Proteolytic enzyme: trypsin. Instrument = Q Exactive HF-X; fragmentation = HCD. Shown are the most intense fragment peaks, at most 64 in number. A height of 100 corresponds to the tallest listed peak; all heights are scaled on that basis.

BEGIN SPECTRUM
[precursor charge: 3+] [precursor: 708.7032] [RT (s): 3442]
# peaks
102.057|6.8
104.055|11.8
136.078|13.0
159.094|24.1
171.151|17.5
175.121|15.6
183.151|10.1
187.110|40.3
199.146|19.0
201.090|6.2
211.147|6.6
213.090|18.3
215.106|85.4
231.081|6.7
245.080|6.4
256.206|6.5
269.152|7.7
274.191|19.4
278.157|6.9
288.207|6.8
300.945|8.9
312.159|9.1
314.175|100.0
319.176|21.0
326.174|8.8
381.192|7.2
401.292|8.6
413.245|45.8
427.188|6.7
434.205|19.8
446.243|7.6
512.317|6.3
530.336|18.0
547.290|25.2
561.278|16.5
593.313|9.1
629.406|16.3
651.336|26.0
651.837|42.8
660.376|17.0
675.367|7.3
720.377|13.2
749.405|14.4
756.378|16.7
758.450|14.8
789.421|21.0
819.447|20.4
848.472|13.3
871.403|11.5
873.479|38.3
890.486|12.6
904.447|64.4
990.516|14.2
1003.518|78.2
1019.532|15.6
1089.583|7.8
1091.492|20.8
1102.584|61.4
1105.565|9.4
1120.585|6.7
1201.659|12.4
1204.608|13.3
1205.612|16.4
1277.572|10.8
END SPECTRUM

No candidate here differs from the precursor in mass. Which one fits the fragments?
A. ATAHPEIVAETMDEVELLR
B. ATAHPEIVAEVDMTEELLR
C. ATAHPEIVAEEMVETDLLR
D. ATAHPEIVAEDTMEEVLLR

Option A. A count of matched b and y ions gives 14 for A, 10 for B, 9 for C and 12 for D.

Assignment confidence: high
Fragment annotation: 873.48 (y7), 651.34 (y17^3), 819.45 (b8), 530.34 (y4), 629.41 (y5), 1019.53 (b10), 175.12 (y1), 758.45 (y6), 720.38 (b7), 890.49 (b9), 104.06 (M immonium), 1105.57 (y9), 401.29 (y3), 381.19 (b4), 288.21 (y2), 102.06 (E immonium), 1120.59 (b11)
Likely interfering peptide: EHLLQQVWGYDYFGDVR (3+, m/z 709.02): 274.19 (y2), 446.24 (y4), 593.31 (y5), 749.41 (b6), 756.38 (y6), 848.47 (b7), 871.40 (y7), 1091.49 (y9), 1277.57 (y10)